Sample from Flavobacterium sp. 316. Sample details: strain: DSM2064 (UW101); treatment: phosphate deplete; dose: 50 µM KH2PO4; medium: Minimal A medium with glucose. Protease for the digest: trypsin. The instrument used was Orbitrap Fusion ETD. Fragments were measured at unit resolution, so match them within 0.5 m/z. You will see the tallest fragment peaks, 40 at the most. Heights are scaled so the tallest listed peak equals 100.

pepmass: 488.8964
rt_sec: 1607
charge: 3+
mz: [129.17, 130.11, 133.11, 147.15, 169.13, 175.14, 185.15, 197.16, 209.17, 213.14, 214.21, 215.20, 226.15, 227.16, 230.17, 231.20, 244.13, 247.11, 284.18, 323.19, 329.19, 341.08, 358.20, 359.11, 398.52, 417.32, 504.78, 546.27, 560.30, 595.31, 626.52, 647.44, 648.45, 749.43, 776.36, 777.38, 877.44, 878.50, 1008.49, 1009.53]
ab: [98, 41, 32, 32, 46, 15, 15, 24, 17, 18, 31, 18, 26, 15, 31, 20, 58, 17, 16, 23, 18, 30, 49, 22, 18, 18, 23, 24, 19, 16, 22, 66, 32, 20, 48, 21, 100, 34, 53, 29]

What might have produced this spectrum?
VNDQMTETERNK
Confidence: 0.99

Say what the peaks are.
y7: 877.44
y1-H2O: 129.17
y5: 647.44
y2-NH3: 244.13
y8: 1008.49
y6: 776.36
y7 iso1: 878.50
y5 iso1: 648.45
y1: 147.15
b2: 214.21
y8 iso1: 1009.53
y4: 546.27
b2-NH3: 197.16
y8^2+: 504.78
y10^2+: 626.52
y6 iso1: 777.38
y3: 417.32
b3: 329.19
y3^2+: 209.17

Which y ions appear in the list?
y1, y3, y4, y5, y6, y7, y8 and y10.